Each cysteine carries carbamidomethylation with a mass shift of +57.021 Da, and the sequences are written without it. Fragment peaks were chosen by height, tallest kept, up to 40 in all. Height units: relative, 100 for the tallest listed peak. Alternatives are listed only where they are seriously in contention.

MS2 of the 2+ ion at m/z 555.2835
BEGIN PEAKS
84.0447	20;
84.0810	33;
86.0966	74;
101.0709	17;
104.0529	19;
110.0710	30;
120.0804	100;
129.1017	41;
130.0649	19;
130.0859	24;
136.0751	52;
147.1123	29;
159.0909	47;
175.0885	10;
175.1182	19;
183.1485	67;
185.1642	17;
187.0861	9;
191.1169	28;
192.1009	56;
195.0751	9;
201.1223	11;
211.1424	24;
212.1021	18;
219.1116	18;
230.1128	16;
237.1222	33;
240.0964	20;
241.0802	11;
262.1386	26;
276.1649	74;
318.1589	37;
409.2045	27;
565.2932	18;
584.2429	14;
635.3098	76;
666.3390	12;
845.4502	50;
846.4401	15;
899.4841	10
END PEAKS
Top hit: YTPLPFDTR, firm
Formula: C52H76N12O15; Calculated mass: 1108.5553 Da; Precursor mass error: -2.6 ppm; Share of listed intensity explained: 49%; Bond coverage: 4 of 8; Source protein: Outer membrane protein assembly factor BamA (NITMOv2_3540, A0A0K2GH52); Residues: 633-641; Precursor neutral mass: 1108.552 Da
Peak identities: 86.10 immonium L/I, 120.08 immonium F, 136.08 immonium Y, 175.12 y1, 183.15 int PL-CO, 211.14 int PL, 237.12 a2, 276.16 y2, 318.16 y5++, 635.31 y5, 845.45 y7

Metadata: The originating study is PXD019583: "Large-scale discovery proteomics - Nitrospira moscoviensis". The sample analysed here came from Nitrospira moscoviensis. Cleaved with trypsin. The experiment used Q Exactive as its mass spectrometer.